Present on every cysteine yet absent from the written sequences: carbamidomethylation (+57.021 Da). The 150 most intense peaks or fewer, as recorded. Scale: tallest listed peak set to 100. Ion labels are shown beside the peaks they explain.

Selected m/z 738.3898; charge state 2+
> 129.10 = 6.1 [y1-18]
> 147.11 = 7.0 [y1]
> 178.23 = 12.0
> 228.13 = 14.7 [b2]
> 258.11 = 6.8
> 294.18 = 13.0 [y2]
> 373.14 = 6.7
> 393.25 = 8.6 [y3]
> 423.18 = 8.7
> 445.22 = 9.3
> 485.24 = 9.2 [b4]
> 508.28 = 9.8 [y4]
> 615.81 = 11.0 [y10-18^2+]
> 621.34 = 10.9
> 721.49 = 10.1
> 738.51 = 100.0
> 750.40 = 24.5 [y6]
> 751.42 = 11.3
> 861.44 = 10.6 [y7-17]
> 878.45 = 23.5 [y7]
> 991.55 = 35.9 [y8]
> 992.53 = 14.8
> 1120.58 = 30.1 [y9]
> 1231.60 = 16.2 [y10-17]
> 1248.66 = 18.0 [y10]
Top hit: LNQELQELDVFK
How sure: very high
Modified residues: none
Formula: C66H106N16O22
Theoretical neutral mass: 1474.7668 Da
Mass error: -1.2 ppm
Share of listed intensity explained: 56%
Backbone bonds with an ion: 9 of 11
Source protein: Probable maleylacetoacetate isomerase 1 (GstZ1, Q9VHD3)
Stretches of unproven order: L1-N2, E7-L8

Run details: Organism(s): Drosophila melanogaster. Conditions of this sample: strain: S2 cells; material: nuclear extract; extract: immunoprecipitation eluate. The sample was digested using trypsin. The data come from Orbitrap Fusion Lumos.